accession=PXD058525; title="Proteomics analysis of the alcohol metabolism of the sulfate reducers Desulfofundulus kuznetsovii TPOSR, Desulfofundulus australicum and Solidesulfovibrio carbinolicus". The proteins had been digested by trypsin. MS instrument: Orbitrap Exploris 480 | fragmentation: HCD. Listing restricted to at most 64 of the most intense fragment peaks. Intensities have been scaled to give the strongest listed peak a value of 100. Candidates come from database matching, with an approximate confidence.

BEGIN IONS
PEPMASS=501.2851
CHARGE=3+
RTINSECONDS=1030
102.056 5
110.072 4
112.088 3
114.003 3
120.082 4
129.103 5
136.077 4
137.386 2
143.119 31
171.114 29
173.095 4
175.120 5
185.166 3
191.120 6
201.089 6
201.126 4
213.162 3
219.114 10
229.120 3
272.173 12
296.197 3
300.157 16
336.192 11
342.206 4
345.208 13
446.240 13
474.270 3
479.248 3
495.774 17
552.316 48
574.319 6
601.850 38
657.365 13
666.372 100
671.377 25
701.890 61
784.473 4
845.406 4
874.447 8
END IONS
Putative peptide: VAEVLVSDRTVTGR (prob. 99%)
Mods: none
Chemical formula: C63H112N20O22
Calculated monoisotopic mass: 1500.8260 Da
Explained intensity: 79%
Precursor neutral mass: 1500.833 Da
Order not shown by the fragments: S7-D8, R9-G13
Identified fragments: {"y12²⁺": 666.372, "y13²⁺": 701.890, "y10²⁺": 552.316, "y11²⁺": 601.850, "a2": 143.119, "b2": 171.114, "y9²⁺": 495.774, "b3": 300.157, "y12-H2O²⁺": 657.365, "y6²⁺": 345.208, "y8²⁺": 446.240, "y8-NH3": 874.447, "internal-AE": 201.089, "y1": 175.120, "Imm-E": 102.056, "internal-TV": 201.126, "internal-EVL": 342.206, "internal-VL-CO": 185.166, "internal-VL": 213.162, "internal-EV": 229.120, "Imm-R-NH3": 112.088}